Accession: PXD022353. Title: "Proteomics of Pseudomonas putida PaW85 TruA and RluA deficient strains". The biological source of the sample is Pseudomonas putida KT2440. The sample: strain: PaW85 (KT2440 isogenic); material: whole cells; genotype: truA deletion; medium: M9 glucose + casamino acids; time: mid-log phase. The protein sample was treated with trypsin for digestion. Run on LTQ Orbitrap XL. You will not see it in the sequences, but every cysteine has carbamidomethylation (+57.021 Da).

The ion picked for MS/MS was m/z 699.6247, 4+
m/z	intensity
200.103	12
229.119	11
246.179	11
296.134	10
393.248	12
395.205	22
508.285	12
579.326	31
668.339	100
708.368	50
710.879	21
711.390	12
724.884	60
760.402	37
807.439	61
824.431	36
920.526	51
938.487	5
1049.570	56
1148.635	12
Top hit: GTHVIKMPDIGEGIAQVELVEWFVK
Estimated probability: 0.99
Mods: none
Calculated monoisotopic mass: 2794.4728 Da
Precursor error: -1.1 ppm
Intensity explained: 95%
Bond coverage: 14 of 24
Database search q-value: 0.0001
Interpreted peaks: 668.34 is b13^2; 807.44 is y6; 724.88 is b14^2; 1049.57 is y8; 920.53 is y7; 708.37 is y5; 760.40 is b15^2; 824.43 is b16^2; 579.33 is y4; 395.21 is b4; 508.29 is b5; 1148.64 is y9; 393.25 is y3; 200.10 is int AQ; 246.18 is y2; 229.12 is int DI; 296.13 is b3; 938.49 is b18^2